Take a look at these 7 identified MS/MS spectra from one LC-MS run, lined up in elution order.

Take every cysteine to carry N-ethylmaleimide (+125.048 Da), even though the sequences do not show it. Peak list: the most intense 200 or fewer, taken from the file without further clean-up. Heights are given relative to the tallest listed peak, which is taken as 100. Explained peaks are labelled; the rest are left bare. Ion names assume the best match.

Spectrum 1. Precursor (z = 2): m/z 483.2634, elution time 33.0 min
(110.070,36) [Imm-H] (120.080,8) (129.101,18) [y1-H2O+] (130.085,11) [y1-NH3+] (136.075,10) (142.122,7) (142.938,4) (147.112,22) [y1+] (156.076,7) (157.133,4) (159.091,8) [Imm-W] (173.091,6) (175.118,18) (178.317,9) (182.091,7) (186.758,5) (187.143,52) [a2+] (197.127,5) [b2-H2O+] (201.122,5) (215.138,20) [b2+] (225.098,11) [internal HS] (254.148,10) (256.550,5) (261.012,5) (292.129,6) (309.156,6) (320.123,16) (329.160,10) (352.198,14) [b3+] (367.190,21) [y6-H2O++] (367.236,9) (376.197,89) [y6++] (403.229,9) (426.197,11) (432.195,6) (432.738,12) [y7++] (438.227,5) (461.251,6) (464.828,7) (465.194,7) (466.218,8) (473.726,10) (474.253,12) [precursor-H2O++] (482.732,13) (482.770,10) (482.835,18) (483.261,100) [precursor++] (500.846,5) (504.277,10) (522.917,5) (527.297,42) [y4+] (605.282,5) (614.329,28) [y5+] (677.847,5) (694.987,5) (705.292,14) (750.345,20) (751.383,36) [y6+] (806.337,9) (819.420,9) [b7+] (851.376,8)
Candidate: TLHSPPWK (confidence 0.95)
Molecular formula: C46H68N12O11 | Bonds covered: 5 of 7 | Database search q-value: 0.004

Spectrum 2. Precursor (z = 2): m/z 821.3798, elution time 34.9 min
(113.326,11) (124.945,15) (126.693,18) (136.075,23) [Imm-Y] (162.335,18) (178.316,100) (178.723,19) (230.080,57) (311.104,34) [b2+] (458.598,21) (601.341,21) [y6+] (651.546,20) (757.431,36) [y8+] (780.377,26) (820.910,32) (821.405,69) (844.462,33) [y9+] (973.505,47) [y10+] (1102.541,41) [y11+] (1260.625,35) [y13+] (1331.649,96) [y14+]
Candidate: YM(ox)AGTEESGVGLQAGR (confidence 0.90)
Molecular formula: C67H108N20O26S | Bonds covered: 7 of 15 | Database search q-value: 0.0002

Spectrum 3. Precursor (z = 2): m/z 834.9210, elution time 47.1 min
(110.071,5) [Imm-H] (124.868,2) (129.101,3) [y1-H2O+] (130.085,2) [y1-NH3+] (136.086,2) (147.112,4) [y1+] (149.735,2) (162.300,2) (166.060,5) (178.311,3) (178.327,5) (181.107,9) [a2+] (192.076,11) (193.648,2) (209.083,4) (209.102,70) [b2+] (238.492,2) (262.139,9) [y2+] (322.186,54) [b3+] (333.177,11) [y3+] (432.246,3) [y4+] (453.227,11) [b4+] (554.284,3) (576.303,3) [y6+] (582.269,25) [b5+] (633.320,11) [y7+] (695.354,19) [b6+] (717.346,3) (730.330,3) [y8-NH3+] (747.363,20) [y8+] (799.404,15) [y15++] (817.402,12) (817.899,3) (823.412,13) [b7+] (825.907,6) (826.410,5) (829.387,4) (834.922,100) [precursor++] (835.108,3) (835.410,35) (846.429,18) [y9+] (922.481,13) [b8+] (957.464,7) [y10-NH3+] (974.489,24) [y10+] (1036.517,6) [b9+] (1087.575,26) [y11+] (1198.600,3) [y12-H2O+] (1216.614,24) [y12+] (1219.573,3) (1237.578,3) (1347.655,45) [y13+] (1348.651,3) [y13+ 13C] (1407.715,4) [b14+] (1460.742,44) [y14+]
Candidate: AHLMEIQVNGGSVADK (confidence 0.99)
Molecular formula: C70H117N21O24S | Bonds covered: 14 of 15 | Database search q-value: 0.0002

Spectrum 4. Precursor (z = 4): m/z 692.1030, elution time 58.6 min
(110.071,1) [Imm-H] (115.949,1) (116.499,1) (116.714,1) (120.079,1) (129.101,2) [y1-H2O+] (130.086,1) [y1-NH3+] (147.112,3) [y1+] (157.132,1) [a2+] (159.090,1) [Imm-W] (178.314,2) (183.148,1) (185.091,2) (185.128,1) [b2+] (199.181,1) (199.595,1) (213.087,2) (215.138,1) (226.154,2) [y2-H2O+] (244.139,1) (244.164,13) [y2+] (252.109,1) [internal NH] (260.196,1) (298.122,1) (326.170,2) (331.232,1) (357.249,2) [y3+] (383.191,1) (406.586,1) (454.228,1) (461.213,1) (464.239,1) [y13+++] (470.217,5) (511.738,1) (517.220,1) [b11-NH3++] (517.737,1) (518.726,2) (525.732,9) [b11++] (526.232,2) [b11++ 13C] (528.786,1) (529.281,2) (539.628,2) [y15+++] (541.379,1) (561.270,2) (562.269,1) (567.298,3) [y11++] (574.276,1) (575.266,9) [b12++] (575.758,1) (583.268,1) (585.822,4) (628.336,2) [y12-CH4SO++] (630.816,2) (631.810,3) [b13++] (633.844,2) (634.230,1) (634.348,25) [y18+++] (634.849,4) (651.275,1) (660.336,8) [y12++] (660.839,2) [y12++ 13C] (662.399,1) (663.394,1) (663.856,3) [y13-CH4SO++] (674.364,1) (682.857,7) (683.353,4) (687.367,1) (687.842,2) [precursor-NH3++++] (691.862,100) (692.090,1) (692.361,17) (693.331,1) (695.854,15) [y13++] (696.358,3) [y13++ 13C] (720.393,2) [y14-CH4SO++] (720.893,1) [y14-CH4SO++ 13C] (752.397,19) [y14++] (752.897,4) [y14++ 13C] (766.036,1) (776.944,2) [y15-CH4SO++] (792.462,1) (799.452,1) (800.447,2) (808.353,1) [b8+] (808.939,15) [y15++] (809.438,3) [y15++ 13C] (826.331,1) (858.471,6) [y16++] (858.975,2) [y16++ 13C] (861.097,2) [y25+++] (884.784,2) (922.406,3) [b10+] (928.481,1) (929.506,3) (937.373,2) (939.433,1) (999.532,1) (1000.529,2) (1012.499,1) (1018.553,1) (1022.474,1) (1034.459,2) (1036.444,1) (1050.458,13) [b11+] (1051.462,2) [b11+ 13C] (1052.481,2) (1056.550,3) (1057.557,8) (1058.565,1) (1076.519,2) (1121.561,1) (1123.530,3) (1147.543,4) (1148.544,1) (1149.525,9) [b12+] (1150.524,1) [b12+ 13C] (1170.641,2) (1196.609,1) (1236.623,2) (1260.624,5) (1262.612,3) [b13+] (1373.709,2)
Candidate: IAENHGADGGQVLIAWGM(ox)HGGHAIIPK (confidence 0.99)
Molecular formula: C122H189N37O35S | Bonds covered: 13 of 26 | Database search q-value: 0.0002 | Protein: Xylose reductase (FGENESH: predicted gene_11.74, A0A0K3CLY8) | Protein positions: 235-261
Looks chimeric with: DPLGAEHMSLALK/2 at m/z 691.36, with b2+ 213.087, y2+ 260.196, b3+ 326.170, y3+ 331.232, b4+ 383.191, b5+ 454.228, b6+ 583.268, y7+ 799.452, y9+ 999.532, y10+ 1056.550

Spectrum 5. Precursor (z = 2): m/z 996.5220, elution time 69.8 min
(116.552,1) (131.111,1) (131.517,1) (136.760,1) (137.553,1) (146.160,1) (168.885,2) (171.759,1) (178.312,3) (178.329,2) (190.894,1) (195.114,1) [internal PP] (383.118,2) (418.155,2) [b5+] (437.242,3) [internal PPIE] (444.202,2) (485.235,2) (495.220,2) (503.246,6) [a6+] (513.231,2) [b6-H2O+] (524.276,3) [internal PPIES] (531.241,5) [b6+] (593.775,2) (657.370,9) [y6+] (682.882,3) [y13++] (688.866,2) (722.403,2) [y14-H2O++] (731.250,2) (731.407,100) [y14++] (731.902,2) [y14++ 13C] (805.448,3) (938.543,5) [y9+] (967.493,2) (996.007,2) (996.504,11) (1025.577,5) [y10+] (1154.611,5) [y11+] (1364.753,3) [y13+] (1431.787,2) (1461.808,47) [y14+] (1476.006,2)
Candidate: SSGEGIPPIESPAIPSNLAR (confidence 0.90)
Molecular formula: C86H142N24O30 | Bonds covered: 7 of 19 | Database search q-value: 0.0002

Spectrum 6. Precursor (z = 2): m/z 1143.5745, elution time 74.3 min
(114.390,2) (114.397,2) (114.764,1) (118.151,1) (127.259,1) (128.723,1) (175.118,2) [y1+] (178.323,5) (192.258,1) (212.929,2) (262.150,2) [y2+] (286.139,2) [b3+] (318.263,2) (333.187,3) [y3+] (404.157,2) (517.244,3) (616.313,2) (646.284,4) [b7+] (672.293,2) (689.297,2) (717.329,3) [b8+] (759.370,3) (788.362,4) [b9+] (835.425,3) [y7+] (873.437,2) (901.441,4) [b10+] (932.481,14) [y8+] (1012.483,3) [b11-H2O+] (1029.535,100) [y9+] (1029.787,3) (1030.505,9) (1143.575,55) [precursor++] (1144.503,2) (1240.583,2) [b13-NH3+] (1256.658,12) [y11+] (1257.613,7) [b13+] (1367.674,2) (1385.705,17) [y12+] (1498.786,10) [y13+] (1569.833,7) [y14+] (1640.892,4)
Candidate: GDIVGGM(ox)AALELNPPPEYLASR (confidence 0.99)
Molecular formula: C100H160N26O33S | Bonds covered: 12 of 21 | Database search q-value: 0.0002

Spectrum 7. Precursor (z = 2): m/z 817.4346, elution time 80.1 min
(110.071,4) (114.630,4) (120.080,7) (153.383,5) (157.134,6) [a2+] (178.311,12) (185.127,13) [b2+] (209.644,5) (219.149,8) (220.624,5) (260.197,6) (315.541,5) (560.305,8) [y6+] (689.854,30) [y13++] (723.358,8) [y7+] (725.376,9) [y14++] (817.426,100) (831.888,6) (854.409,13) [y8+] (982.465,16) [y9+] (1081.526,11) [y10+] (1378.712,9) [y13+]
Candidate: LAAPSLVQMYIGDGAK (confidence 0.90)
Molecular formula: C73H120N18O22S | Bonds covered: 7 of 15 | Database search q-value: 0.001

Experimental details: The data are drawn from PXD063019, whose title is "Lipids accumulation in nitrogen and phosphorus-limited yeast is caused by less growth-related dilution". The study's record names Yarrowia lipolytica and Rhodotorula toruloides. Digested with trypsin. Dissociation method: HCD.